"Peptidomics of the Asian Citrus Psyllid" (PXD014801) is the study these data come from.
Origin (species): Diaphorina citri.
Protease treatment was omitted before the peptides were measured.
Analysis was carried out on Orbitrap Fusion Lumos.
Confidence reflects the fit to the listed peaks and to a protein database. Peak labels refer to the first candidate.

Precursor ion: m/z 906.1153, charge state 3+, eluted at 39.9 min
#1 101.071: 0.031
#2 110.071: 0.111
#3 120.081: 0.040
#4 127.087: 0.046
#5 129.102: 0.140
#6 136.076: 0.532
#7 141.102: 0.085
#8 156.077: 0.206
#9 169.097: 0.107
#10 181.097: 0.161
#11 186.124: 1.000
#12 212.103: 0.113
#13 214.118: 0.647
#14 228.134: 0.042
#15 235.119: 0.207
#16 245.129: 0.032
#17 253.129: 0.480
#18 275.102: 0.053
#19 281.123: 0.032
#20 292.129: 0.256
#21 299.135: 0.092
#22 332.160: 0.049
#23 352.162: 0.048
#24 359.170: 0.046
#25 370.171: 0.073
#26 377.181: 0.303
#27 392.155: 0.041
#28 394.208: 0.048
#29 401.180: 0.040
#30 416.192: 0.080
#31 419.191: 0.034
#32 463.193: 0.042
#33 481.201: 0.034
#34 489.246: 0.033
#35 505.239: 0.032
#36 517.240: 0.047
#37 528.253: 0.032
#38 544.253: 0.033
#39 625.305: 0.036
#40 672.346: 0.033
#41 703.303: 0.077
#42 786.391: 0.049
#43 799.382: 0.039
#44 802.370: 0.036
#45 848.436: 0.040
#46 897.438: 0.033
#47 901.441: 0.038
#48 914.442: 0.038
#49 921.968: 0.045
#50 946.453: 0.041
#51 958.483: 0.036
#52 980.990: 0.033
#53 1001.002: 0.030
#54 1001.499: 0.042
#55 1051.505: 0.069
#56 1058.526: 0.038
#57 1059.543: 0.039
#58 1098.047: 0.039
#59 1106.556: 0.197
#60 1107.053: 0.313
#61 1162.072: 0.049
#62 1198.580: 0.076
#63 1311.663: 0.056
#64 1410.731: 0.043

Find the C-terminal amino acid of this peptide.
H = histidine.

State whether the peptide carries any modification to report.
The answer is no.

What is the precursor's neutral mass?
2715.324 Da, obtained as 3 × (m/z − 1.00728).

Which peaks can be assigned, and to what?
y1: 156.077
y2: 253.129
y3: 416.192
y4: 544.253
y5: 672.346
y6: 786.391
y7: 914.442
y8: 1051.505
y9: 1198.580
y10: 1311.663
y11: 1410.731
y14^2+: 848.436
y15^2+: 921.968
y17^2+: 1001.002
y19^2+: 1106.556
b2: 214.118
b3: 377.181
b4: 505.239
y2-H2O: 235.119
y19-NH3^2+: 1098.047
y20-NH3^2+: 1162.072
b3-H2O: 359.170
a2: 186.124
int(PN): 212.103
int(PNS-H2O): 281.123
int(YQ): 292.129
int(PNS): 299.135
int(PNSA): 370.171
int(PNSAF): 517.240
Q immonium: 101.071
H immonium: 110.071
F immonium: 120.081
Y immonium: 136.076
y17^2+ M+1: 1001.499
y19^2+ M+1: 1107.053

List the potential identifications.
NVYQPNSAFADVVIFHQNKQYPH (prob. 99%)

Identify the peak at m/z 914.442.
m/z 914.442 corresponds to y7, i.e. the last 7 residues (QNKQYPH), charge 1+.

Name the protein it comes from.
LOW QUALITY PROTEIN: homeobox protein 2-like (LOC108253070, A0A3Q0J9Q9), residues 136 to 158 (not unique: other genes encoding it, 1).

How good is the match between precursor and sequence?
Calculated m/z: 906.1137; error: +1.7 ppm.

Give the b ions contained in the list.
b2, b3 and b4.